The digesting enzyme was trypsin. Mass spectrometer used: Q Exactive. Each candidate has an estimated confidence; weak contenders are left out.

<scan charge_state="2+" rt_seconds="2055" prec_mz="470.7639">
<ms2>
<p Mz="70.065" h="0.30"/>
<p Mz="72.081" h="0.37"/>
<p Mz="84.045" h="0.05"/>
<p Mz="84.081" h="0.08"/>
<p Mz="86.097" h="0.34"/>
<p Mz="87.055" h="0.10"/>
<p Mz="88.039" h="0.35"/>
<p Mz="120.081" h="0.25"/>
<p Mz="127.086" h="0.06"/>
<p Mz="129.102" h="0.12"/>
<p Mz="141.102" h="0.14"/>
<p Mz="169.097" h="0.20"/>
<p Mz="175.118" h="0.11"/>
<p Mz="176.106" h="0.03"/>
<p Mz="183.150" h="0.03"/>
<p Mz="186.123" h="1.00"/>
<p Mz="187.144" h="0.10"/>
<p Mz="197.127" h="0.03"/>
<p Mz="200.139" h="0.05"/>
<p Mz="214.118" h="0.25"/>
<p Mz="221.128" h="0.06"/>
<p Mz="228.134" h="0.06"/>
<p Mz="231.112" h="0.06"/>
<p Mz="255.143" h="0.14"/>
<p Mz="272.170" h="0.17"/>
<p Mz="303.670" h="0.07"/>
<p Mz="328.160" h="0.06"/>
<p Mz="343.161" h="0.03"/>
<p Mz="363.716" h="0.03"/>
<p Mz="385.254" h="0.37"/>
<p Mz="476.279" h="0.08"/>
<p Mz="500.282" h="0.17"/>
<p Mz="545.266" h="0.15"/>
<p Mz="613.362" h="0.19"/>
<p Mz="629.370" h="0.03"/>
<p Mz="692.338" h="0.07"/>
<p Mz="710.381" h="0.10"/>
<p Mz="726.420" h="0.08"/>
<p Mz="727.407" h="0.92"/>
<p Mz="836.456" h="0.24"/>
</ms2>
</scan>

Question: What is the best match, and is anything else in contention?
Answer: NVNLDLPR
Estimated probability: 99%
Next best: n/a

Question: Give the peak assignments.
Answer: 70.07 Imm-P, 72.08 Imm-V, 86.10 Imm-L/I, 87.06 a1, 88.04 Imm-D, 175.12 y1, 186.12 a2, 200.14 int NL-28, 214.12 b2, 228.13 int NL, 255.14 y2-17, 272.17 y2, 328.16 b3, 343.16 int NLD, 385.25 y3, 500.28 y4, 613.36 y5, 710.38 y6-17, 727.41 y6

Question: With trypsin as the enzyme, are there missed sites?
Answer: No missed sites.

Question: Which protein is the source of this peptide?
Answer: UvrABC system protein A (uvrA, A0AAX2RNA4, Burkholderia cepacia), residues 16 to 23; the same sequence is also encoded elsewhere (other genes: 1).

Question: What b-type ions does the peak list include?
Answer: b2 and b3.